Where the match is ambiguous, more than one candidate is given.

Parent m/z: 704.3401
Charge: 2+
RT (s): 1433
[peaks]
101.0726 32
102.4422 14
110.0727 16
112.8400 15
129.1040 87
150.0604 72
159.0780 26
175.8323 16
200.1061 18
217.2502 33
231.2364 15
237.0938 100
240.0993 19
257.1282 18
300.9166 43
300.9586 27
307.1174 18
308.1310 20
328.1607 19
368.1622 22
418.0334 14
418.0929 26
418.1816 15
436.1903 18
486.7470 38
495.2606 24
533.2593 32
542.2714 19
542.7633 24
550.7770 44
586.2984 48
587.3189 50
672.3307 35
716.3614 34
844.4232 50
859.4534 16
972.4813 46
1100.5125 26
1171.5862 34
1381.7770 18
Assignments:
  150.0604 y1 +M
  237.0938 y2 +S
  308.1310 y3 +A
  436.1903 y4 +Q
  587.3189 b6
  716.3614 b7 +E
  844.4232 b8 +Q
  972.4813 b9 +Q
  486.7470 b9++
  550.7770 b10++ +Q
  1171.5862 b11 +A
  586.2984 b11++
  418.1816 y4-H2O
  542.2714 b10-NH3++
  159.0780 internal GT
  200.1061 internal QA
  257.1282 internal QQ
  101.0726 Q immonium
Best candidate: KAGTTQEQQQASM (99%)
Modified residues: none; Formula: C55H94N18O23S; Calculated mass: 1406.6460 Da; Error: +14.0 ppm; Share of listed intensity explained: 55%; Bonds covered: 7 of 12; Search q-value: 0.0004; Peptide ends: one end was not made by the enzyme; Stretches of unproven order: K1-Q6

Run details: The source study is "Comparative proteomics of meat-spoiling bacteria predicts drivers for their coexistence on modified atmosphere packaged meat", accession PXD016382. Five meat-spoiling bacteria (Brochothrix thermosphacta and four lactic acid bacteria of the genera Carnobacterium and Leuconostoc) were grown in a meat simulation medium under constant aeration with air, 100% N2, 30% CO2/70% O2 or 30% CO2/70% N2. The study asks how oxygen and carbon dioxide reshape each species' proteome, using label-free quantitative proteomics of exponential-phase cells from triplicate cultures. The sample: material: bacterial cells; medium: meat simulation medium; time: exponential growth phase. Proteolytic enzyme: trypsin. Spectra from Q Exactive HF-X, fragmentation method HCD.